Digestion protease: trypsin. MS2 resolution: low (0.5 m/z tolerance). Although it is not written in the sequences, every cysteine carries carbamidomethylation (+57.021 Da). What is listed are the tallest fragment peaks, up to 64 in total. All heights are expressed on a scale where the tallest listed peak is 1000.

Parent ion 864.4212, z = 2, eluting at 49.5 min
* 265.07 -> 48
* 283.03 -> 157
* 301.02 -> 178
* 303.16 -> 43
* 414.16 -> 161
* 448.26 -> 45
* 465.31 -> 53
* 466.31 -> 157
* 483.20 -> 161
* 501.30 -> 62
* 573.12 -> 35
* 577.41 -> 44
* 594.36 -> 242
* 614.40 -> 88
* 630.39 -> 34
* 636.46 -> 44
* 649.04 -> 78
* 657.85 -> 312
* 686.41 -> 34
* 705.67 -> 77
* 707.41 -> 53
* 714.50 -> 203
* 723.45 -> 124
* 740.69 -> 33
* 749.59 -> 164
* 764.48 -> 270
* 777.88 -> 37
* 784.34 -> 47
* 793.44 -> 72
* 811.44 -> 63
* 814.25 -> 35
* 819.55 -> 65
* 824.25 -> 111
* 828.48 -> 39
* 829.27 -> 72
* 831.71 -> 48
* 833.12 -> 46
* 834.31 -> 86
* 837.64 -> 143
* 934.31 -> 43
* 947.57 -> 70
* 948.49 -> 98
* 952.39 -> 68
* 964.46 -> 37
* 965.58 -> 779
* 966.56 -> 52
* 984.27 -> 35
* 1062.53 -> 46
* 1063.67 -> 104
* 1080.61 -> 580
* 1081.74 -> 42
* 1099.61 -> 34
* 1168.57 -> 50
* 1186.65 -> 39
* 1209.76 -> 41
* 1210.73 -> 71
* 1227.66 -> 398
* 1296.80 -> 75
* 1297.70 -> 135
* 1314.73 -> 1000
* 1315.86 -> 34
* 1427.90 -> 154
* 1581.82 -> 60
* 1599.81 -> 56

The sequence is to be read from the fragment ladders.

The precursor has m/z 864.4212 and charge 2+, which gives a neutral mass of 1726.828 Da.

y-ion series, C-terminus onward, starting at 19.018 (water plus a proton):
y2 303.16: +284.14 = maybe F + H, or H + M(+15.99), or K/Q + R; order not shown
y3 466.31: +163.15 = Y
y4 594.36: +128.05 = K/Q
y5 707.41: +113.05 = L/I
y6 764.48: +57.07 = G
y8 965.58: +201.10 = maybe N + S; order not shown
y9 1080.61: +115.03 = D
y10 1227.66: +147.05 = F
y11 1314.73: +87.07 = S
y12 1427.90: +113.17 = L/I
From the last y ion to the whole peptide (MH+): 299.94 = maybe H + Y, or N + W; order not shown

b ladder, read from the N-terminal end, beginning with a proton (1.007):
b? 301.02: +300.01 = maybe H + Y, or N + W; order not shown
b? 414.16: +113.14 = L/I
b? 501.30: +87.14 = S
b? 964.46: +463.16 = an unread stretch
b? 1581.82: +617.36 = an unread stretch
Beyond the last b ion, up to the whole peptide (MH+, less water): 128.00 = K/Q

b 1581.82 plus y 303.16 differs from the neutral mass plus two protons by 156.14 = R

These singly charged ions give only part of the sequence: {300.01}LSFD{201.10}GL(K/Q)YR(K/Q). Each L may be isoleucine.

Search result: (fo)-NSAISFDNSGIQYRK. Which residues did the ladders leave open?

- (fo)-NSA: calculated 300.107, observed 300.01
- NS: calculated 201.075, observed 201.10
The peptide's calculated mass is 1726.827 Da.

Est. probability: 90%
Ion assignments: b3-H2O = 283.03; b3 = 301.02; y2 = 303.16; b4 = 414.16; y3-H2O = 448.26; y3 = 466.31; b5-H2O or y8²⁺ = 483.20; b5 = 501.30; y4-NH3 = 577.41; y4 = 594.36; y10²⁺ = 614.40; b6-H2O = 630.39; y11²⁺ = 657.85; y5 = 707.41; y12²⁺ = 714.50; y6 = 764.48; y14²⁺ = 793.44; y8-H2O = 947.57; y8-NH3 = 948.49; b9 = 964.46; y8 = 965.58; y8 iso1 = 966.56; y9-H2O = 1062.53; y9 = 1080.61; y9 iso1 = 1081.74; y10-H2O = 1209.76; y10 = 1227.66; y11-H2O = 1296.80; y11-NH3 = 1297.70; y11 = 1314.73; y11 iso1 = 1315.86; y12 = 1427.90; b14 = 1581.82